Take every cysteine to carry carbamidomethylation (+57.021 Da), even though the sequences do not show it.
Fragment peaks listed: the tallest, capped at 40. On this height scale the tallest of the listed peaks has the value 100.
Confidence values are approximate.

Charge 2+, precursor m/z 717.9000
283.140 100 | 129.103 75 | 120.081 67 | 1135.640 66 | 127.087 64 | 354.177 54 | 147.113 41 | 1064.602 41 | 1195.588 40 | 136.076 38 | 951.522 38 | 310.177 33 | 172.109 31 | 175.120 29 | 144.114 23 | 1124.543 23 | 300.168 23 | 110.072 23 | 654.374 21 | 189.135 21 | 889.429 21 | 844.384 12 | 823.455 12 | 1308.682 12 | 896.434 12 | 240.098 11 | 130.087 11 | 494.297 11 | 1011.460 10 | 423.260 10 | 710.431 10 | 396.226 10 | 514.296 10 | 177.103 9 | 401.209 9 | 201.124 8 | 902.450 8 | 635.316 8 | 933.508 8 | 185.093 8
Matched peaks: 147.11 -> y(1) +K; 310.18 -> y(2) +Y; 423.26 -> y(3) +L; 494.30 -> y(4) +A; 823.46 -> y(7) +DTL; 951.52 -> y(8) +Q; 1064.60 -> y(9) +L; 1135.64 -> y(10) +A; 172.11 -> b(1) +[Carbamyl]-K; 300.17 -> b(2) +Q; 129.10 -> y(1)-H2O; 130.09 -> y(1)-NH3; 933.51 -> y(8)-H2O; 283.14 -> b(2)-NH3; 354.18 -> b(3)-NH3; 144.11 -> a(1); 136.08 -> immonium Y
ID: [Carbamyl]-KQALQDTLALYK
Match probability: 98%
PTMs: carbamylation on the N-terminus; Error: -1.7 ppm; Explained intensity: 58%; Observed mass: 1433.785 Da

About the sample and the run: The sample material stems from Homo sapiens. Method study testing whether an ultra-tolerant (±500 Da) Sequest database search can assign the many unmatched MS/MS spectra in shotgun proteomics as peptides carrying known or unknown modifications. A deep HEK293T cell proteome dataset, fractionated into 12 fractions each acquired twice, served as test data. Protein digestion was performed with trypsin. Spectra were acquired by HCD fragmentation.